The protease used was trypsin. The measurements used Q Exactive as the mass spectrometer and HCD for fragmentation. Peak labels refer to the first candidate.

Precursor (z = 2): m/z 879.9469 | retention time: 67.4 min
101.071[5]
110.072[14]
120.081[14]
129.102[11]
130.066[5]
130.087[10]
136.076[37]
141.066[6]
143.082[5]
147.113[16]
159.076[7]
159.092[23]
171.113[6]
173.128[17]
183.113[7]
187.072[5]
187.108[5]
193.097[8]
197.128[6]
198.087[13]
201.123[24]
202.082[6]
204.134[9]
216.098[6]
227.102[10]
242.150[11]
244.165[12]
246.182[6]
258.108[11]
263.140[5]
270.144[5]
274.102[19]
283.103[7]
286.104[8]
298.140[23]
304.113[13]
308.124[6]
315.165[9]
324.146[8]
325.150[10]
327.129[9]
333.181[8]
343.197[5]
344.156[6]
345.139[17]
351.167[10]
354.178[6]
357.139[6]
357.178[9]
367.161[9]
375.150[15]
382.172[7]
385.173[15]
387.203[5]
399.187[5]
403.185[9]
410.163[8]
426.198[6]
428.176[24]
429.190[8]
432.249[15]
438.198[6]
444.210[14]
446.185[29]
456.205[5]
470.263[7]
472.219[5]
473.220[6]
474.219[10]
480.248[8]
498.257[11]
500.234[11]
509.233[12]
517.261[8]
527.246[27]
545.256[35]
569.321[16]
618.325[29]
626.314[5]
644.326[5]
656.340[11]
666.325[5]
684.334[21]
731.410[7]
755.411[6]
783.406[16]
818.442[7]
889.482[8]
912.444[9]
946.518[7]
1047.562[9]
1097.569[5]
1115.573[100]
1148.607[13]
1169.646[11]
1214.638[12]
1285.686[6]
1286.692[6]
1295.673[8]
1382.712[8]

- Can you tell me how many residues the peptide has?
  17 residues.

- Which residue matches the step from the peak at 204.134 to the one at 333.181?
  The distance between the peaks is 129.047, which fits the residue mass of glutamate (E), 129.043.

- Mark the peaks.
  m/z 129.102: y1-H2O
m/z 130.087: y1-NH3
m/z 147.113: y1
m/z 159.092: imm W
m/z 173.128: a2
m/z 183.113: b2-H2O
m/z 187.108: y2-NH3
m/z 201.123: b2
m/z 204.134: y2
m/z 242.150: int(AAV)
m/z 258.108: int(DAA)
m/z 270.144: b3-H2O
m/z 274.102: int(SDA)
m/z 286.104: int(TSD-H2O)
m/z 298.140: int(PEA)
m/z 304.113: int(TSD)
m/z 315.165: y3-H2O
m/z 333.181: y3
m/z 345.139: int(SDAA)
m/z 357.178: int(DAAV)
m/z 375.150: int(TSDA)
m/z 385.173: b4-H2O
m/z 387.203: int(SLW)
m/z 403.185: b4
m/z 432.249: y4
m/z 456.205: b5-H2O
m/z 472.219: int(WVEG)
m/z 474.219: b5
m/z 498.257: int(PEASL)
m/z 517.261: a6
m/z 527.246: b6-H2O
m/z 545.256: b6
m/z 618.325: y5
m/z 626.314: b7-H2O
m/z 644.326: b7
m/z 684.334: int(PEASLW)
m/z 731.410: y6
m/z 818.442: y7
m/z 889.482: y8
m/z 1097.569: y10-H2O
m/z 1115.573: y10
m/z 1214.638: y11
m/z 1285.686: y12
m/z 1286.692: y12+i

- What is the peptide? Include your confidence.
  {"VTSDAAVPEASLWVEGK": "confident, 99%"}

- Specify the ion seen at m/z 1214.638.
  Ion: y11. m/z: 1214.638. Corresponds to the last 11 residues (VPEASLWVEGK), charge 1+.